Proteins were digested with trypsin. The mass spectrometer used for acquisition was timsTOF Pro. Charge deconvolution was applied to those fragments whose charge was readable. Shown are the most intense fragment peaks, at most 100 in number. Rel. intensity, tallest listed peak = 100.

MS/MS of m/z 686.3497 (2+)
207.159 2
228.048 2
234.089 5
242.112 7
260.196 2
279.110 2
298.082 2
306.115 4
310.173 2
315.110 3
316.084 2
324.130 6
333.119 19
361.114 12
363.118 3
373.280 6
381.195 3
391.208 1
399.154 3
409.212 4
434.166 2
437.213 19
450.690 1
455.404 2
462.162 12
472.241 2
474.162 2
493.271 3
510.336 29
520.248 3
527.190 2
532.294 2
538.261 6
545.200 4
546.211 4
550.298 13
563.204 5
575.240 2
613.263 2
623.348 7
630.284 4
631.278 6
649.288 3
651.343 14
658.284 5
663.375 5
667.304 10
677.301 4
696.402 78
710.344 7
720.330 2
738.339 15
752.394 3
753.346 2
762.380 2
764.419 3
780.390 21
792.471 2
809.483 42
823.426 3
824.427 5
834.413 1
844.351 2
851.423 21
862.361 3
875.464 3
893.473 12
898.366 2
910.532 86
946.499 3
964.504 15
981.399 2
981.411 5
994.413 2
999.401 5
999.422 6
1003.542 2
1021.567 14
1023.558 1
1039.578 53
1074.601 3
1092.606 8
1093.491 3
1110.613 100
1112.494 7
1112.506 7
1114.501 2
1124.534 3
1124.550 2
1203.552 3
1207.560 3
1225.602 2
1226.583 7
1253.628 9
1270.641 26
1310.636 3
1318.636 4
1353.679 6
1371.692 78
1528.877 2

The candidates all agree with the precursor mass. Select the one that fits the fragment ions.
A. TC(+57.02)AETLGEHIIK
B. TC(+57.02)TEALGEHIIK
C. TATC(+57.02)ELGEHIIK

Candidate A, TC(+57.02)AETLGEHIIK. Matched b and y ions: 16 for A, 12 for B and 12 for C.

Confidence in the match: 99%
Assigned peaks:
* 260.196 = y(2)
* 373.280 = y(3)
* 510.336 = y(4)
* 696.402 = y(6)
* 809.483 = y(7)
* 910.532 = y(8)
* 1039.578 = y(9)
* 1110.613 = y(10)
* 1270.641 = y(11)
* 333.119 = b(3)
* 462.162 = b(4)
* 563.204 = b(5)
* 862.361 = b(8)
* 999.422 = b(9)
* 1112.506 = b(10)
* 1225.602 = b(11)
* 792.471 = y(7)-NH3
* 1021.567 = y(9)-H2O
* 1092.606 = y(10)-H2O
* 1253.628 = y(11)-NH3
* 315.110 = b(3)-H2O
* 545.200 = b(5)-H2O
* 658.284 = b(6)-H2O
* 844.351 = b(8)-H2O
* 981.411 = b(9)-H2O
* 1207.560 = b(11)-H2O
* 234.089 = a(2)
* 434.166 = a(4)
* 1371.692 = precursor
* 324.130 = GEH internal
* 361.114 = C(+57.02)AE internal
* 437.213 = LGEH internal